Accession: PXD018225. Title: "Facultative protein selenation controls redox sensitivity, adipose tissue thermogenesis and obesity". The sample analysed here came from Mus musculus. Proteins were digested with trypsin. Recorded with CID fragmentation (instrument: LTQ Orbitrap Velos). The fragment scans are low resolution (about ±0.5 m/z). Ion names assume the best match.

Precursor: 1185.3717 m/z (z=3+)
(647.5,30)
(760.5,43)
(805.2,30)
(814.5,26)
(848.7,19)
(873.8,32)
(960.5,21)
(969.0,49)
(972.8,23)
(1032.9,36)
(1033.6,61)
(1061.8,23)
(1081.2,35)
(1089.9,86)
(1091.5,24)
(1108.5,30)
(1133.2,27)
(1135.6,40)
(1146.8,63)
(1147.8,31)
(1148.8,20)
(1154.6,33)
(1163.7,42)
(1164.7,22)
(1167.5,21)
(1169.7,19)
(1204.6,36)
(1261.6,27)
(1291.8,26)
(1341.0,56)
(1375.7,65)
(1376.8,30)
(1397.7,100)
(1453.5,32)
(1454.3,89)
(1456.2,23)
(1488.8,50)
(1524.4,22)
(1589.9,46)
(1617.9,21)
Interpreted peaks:
m/z 647.5: y4
m/z 760.5: y5
m/z 972.8: y7
m/z 1146.8: y9
m/z 1261.6: y10
m/z 1375.7: y11
m/z 1488.8: y12
m/z 1617.9: y13
m/z 805.2: b11++
m/z 848.7: b12++
m/z 969.0: b14++
m/z 1033.6: b15++
m/z 1089.9: b16++
m/z 1204.6: b18++
m/z 1291.8: b20++
m/z 1397.7: b22++
m/z 1454.3: b23++
m/z 1589.9: b26++
m/z 1524.4: b25-H2O++
m/z 873.8: y14++ or y6
m/z 960.5: b14-H2O++ or b14-NH3++
m/z 1147.8: y9 isotope
m/z 1376.8: y11 isotope
Peptide matches: {"[+229.1629]-K[+229.1629]VPILVAQEGDSLQQ[+0.9840]LNDSSVIISALK[+229.1629]": 0.55, "[+229.1629]-K[+229.1629]VPILVAQEGDSLQQLNDSSVIISALK[+229.1629] isolated at M+1": 0.20, "[+229.1629]-K[+229.1629]VPILVAQEGDSLQQLN[+0.9840]DSSVIISALK[+229.1629]": 0.10, "something unlisted": 0.15}
Protein: Prostaglandin E synthase 2 (Ptges2, Q8BWM0); Protein positions: 146-172; Taxon: Mus musculus